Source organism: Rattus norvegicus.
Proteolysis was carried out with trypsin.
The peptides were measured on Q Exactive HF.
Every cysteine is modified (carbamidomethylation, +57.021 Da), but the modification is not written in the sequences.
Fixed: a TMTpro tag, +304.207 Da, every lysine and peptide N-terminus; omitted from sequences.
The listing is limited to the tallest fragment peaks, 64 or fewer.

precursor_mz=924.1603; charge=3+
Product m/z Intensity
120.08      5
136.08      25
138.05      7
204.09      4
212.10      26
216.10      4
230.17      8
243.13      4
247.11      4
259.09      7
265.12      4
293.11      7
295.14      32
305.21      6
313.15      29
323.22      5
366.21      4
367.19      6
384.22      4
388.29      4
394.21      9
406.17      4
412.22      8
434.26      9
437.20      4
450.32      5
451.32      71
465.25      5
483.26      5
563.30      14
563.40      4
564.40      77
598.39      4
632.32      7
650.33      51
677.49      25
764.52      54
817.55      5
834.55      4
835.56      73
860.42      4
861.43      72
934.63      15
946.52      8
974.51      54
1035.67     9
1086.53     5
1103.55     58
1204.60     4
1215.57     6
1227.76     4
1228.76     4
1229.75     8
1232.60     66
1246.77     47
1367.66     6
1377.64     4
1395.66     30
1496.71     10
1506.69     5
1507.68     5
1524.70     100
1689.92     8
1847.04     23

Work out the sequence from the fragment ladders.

A precursor at m/z 924.1603 with charge 3+ means a neutral mass of 2769.459 Da.

y series from the C-terminal end, starting value H2O + H+ (19.018):
y1 451.32: +432.30 = K(+304.21)
y2 564.40: +113.08 = L/I
y3 677.49: +113.09 = L/I
y4 764.52: +87.03 = S
y5 835.56: +71.04 = A
y6 934.63: +99.07 = V
y7 1035.67: +101.04 = T
y9 1246.77: +211.10 = a gap that fits N + P (order open)
Going from the last y ion to the whole peptide (MH+): 1523.70 = an open gap

b-ion series, N-terminus onward, starting at 1.007 (a proton):
b1 434.26: +433.25 = E with the terminal +304.21
b2 563.30: +129.04 = E
b3 650.33: +87.03 = S
b5 861.43: +211.10 = a gap that fits N + P (order open)
b6 974.51: +113.08 = L/I
b7 1103.55: +129.04 = E
b8 1232.60: +129.05 = E
b9 1395.66: +163.06 = Y
b10 1524.70: +129.04 = E

Partial sequence: EES<211.10>LEEYE<211.10>TVASLLK. L = Leu or Ile.

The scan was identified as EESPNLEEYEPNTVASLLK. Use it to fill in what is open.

PN weighs 211.096, for the gap of 211.10.
PN weighs 211.096, for the gap of 211.10.
The peptide's calculated mass is 2769.457 Da.

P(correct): 0.99
Fragment ions: {"y1": 451.32, "y2": 564.40, "y3": 677.49, "y4": 764.52, "y5": 835.56, "y6": 934.63, "y7": 1035.67, "y9": 1246.77, "b1": 434.26, "b2": 563.30, "b3": 650.33, "b5": 861.43, "b6": 974.51, "b7": 1103.55, "b8": 1232.60, "b9": 1395.66, "b10": 1524.70, "y5-H2O": 817.55, "y9-H2O": 1228.76, "y9-NH3": 1229.75, "y14-H2O²⁺": 946.52, "b3-H2O": 632.32, "b7-NH3": 1086.53, "b8-NH3": 1215.57, "b9-H2O": 1377.64, "b10-H2O": 1506.69, "b10-NH3": 1507.68, "a8": 1204.60, "a9": 1367.66, "a10": 1496.71, "int(PN)": 212.10, "int(NT)": 216.10, "int(LE)": 243.13, "int(EE)": 259.09, "int(EY-CO)": 265.12, "int(EY)": 293.11, "int(PNT-H2O)": 295.14, "int(PNT)": 313.15, "int(SPNL)": 412.22, "int(PNTVA)": 483.26, "imm(Y)": 136.08, "tag ion": 305.21}